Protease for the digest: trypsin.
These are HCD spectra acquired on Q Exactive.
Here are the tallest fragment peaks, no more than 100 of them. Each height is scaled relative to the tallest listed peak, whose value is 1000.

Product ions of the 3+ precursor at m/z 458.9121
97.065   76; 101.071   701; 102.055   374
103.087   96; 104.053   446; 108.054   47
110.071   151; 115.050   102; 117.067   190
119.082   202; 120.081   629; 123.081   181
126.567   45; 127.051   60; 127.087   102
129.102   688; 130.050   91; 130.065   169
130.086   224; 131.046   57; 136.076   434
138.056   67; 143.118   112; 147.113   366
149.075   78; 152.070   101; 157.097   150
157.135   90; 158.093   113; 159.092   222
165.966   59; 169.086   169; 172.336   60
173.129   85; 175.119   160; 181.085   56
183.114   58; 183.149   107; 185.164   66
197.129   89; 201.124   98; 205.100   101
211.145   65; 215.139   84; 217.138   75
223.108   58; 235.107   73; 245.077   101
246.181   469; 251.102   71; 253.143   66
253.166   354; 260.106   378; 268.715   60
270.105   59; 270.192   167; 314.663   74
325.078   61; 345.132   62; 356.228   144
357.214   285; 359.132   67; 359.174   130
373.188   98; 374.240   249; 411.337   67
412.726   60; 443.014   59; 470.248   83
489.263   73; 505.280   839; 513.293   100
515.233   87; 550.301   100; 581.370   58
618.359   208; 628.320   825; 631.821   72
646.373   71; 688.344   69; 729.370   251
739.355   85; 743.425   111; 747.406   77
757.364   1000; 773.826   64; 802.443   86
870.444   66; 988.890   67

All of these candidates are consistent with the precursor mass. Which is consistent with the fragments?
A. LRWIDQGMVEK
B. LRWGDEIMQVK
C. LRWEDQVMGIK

B
b and y ions that find a matching peak: 2 for A, 13 for B and 2 for C.

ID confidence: very strong, 99%
Fragment ions: {"y1": 147.11, "y2": 246.18, "y3": 374.24, "y4": 505.28, "y4²⁺": 253.14, "y5": 618.36, "y6": 747.41, "b2": 270.19, "b4": 513.29, "b5": 628.32, "b5²⁺": 314.66, "b6": 757.36, "b7": 870.44, "y1-H2O": 129.10, "y1-NH3": 130.09, "y3-H2O": 356.23, "y3-NH3": 357.21, "b2-NH3": 253.17, "b2-NH3²⁺": 127.09, "b6-H2O": 739.36, "a6": 729.37, "internal DE": 245.08, "internal MQ": 260.11, "internal MQV": 359.17, "internal IMQ": 373.19, "internal RWGD": 515.23, "imm Q": 101.07, "imm E": 102.06, "imm M": 104.05, "imm W": 159.09}